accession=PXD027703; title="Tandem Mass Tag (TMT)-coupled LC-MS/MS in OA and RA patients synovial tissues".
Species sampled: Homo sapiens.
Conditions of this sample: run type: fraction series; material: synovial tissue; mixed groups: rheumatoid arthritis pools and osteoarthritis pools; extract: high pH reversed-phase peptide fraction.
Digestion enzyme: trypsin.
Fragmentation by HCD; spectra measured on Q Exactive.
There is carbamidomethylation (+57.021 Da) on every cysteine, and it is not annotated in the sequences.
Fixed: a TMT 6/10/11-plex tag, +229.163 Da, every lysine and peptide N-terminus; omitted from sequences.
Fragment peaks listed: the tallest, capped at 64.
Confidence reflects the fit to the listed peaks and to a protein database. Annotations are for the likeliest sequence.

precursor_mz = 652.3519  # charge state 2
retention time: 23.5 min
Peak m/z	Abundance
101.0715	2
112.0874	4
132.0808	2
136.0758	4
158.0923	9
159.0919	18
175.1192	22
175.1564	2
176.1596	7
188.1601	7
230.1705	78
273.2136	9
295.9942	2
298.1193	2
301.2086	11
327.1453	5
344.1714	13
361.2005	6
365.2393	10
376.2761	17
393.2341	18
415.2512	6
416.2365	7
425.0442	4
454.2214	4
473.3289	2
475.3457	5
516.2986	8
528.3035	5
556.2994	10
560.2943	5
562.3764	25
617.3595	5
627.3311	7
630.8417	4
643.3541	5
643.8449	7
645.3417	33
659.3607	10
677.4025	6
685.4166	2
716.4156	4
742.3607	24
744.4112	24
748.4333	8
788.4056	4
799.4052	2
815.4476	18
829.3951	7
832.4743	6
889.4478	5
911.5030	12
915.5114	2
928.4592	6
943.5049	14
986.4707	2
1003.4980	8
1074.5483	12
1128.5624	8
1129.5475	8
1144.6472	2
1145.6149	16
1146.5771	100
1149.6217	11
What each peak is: 175.1192: y1+ +R, 361.2005: y2+ +W, 560.2943: y4+ +AQ, 659.3607: y5+ +V, 788.4056: y6+ +E, 889.4478: y7+ +T, 1003.4980: y8+ +N, 301.2086: b1+ +A, 415.2512: b2+ +N, 516.2986: b3+ +T, 645.3417: b4+ +E, 744.4112: b5+ +V, 815.4476: b6+ +A, 943.5049: b7+ +Q, 158.0923: y1-NH3+, 344.1714: y2-NH3+, 986.4707: y8-NH3+, 627.3311: b4-H2O+, 273.2136: a1+, 716.4156: a5+, 915.5114: a7+, 643.8449: prec-NH3++, 101.0715: imm(Q), 112.0874: imm(R-NH3), 159.0919: imm(W), 230.1705: whole tag
Proposed peptides:
1. ANTEVAQWR, 0.99
Modified residues: only the fixed ones
Chemical formula: C54[13C]4H91N16[15N]O17
Precursor error: +0.7 ppm
Explained intensity: 46%
Protein match: Myosin-2 (MYH2, Q9UKX2)
Protein positions: 1370-1378
Measured neutral mass: 1302.689 Da
Residues whose order the peaks leave open: none
Likely interfering peptide: YYADSVK, 2+, precursor 652.37. Ions: 376.2761: y1+, 475.3457: y2+, 556.2994: b2+, 562.3764: y3+, 677.4025: y4+, 742.3607: b4+, 829.3951: b5+, 911.5030: y6+, 928.4592: b6+